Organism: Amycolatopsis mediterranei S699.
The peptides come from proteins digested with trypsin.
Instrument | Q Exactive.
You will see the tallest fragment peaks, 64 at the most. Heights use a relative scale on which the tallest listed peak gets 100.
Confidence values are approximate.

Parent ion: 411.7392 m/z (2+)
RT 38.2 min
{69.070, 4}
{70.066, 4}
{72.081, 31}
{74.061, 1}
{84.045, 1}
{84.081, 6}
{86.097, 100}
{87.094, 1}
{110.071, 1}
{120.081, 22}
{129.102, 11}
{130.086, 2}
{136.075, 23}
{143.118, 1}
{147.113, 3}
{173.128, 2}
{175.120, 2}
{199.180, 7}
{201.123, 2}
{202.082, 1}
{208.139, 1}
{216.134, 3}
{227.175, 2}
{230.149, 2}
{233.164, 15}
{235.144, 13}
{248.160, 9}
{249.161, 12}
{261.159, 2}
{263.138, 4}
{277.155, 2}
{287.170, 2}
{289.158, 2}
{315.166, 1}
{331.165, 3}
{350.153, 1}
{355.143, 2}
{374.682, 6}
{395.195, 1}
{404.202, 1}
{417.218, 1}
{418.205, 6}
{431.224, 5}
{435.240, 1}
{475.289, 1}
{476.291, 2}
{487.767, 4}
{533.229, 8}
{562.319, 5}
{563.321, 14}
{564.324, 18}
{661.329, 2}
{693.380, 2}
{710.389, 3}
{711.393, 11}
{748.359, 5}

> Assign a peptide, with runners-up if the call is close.
IFSGGITK
Conf.: almost certain

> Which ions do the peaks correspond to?
ion	m/z
y1	147.113
y2	248.160
y5	475.289
y6	562.319
b2	261.159
y1-H2O	129.102
y1-NH3	130.086
y2-H2O	230.149
y4-NH3++	201.123
a2	233.164
internal SGG	202.082
internal SGGI	315.166
imm(T)	74.061
imm(K-NH3)	84.081
imm(L/I)	86.097
imm(F)	120.081